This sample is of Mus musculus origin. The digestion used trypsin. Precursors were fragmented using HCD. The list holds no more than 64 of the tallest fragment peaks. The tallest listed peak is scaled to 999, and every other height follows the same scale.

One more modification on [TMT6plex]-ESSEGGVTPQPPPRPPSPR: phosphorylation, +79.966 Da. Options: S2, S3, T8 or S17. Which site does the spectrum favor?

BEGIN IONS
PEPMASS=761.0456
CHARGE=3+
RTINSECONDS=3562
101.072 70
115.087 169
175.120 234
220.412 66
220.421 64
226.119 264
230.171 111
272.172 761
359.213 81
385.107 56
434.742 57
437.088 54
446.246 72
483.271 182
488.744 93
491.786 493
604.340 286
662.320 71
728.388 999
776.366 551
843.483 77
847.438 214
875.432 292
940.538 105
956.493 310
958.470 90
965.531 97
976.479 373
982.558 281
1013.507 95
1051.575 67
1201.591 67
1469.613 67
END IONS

The evidence from b8 at 976.479 and b10 at 1201.591 fits S17 and not T8. b6 at 776.366, b7 at 875.432 and b8 at 976.479: consistent with S17, not with S3. There is a fit between b6 at 776.366, b7 at 875.432 and b8 at 976.479 and S17, and none between b6 at 776.366, b7 at 875.432 and b8 at 976.479 and S2. The site is S17, that is, [TMT6plex]-ESSEGGVTPQPPPRPPS[Phospho]PR.

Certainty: 99%
Fragment ions:
immonium Q: 101.072
y1: 175.120
internal-PQ: 226.119
whole tag: 230.171
y2: 272.172
b1: 359.213
b2: 446.246
y9-H3PO4++: 491.786
y11-H3PO4++: 604.340
b4: 662.320
parent-H3PO4+++: 728.388
b6: 776.366
a7: 847.438
b7: 875.432
b17-H3PO4++: 956.493
b8-H2O: 958.470
b8: 976.479
y9-H3PO4: 982.558
b10: 1201.591